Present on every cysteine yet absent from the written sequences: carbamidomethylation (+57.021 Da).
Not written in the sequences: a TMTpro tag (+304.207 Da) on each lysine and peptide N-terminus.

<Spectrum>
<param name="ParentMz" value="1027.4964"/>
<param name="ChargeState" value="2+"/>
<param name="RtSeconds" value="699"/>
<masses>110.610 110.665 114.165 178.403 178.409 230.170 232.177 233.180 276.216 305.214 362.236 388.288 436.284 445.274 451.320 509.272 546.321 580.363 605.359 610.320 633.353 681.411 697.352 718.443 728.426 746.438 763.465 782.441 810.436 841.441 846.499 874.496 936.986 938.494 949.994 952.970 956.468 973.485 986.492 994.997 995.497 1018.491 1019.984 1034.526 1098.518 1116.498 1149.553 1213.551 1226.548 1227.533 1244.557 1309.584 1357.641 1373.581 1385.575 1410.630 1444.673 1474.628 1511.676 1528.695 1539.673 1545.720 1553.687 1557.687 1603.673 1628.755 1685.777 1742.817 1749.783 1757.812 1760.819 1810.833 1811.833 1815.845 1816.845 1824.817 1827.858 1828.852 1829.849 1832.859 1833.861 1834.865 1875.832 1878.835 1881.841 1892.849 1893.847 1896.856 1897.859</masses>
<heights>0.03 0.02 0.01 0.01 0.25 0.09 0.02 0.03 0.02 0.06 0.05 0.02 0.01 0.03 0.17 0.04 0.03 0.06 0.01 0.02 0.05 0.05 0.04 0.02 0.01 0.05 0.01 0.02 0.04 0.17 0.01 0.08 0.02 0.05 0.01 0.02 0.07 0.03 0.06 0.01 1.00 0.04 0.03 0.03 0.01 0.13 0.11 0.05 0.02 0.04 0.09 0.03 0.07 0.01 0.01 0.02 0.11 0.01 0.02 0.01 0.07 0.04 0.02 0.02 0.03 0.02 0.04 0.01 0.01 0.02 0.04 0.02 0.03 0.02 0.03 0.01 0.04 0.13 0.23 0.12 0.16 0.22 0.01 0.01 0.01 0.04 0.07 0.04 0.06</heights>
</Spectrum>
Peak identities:
tag ion: 305.214
b1: 362.236
b2-CH4SO: 445.274
y1: 451.320
b2: 509.272
b3-CH4SO: 546.321
y2: 580.363
b3: 610.320
b4-CH4SO: 633.353
y3: 681.411
b4: 697.352
b5-CH4SO: 746.438
a5: 782.441
b5: 810.436
y4: 841.441
b6-CH4SO: 874.496
b6: 938.494
y5: 956.468
prec-CH4SO++: 995.497
prec-H2O++: 1018.491
b7-CH4SO: 1034.526
b7: 1098.518
y6: 1116.498
b8-CH4SO: 1149.553
b8: 1213.551
y7-H2O: 1226.548
y7-NH3: 1227.533
y7: 1244.557
b9-CH4SO: 1309.584
y8: 1357.641
b9: 1373.581
b10-CH4SO: 1410.630
y9: 1444.673
b10: 1474.628
y10-NH3: 1528.695
b11-CH4SO: 1539.673
y10: 1545.720
b11: 1603.673
y11-CH4SO: 1628.755
Rank 1: GM[Oxidation]TSLQCDCTEK
Conf.: confident, 99%
Modified residues: oxidation on M2
Chemical formula: C70[13C]14H142N18[15N]4O30S3
Calculated monoisotopic mass: 2052.9775 Da
Backbone bonds with an ion: 11 of 11
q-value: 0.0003
Taxon: Homo sapiens
Measured neutral mass: 2052.978 Da
Order not fixed by the main ion series: none

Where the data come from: The sample comes from Homo sapiens. Experimental condition: strain: HCT116; material: cell lysate; extract: soluble fraction after 48-58 °C heat gradient; multiplexed treatments: water control, O-acetyl-ADP-ribose, ADP-ribose, nicotinamide, NAD, AMP (1 mM each). Protease used: trypsin. Precursors were fragmented using HCD; instrument: Orbitrap Fusion Lumos.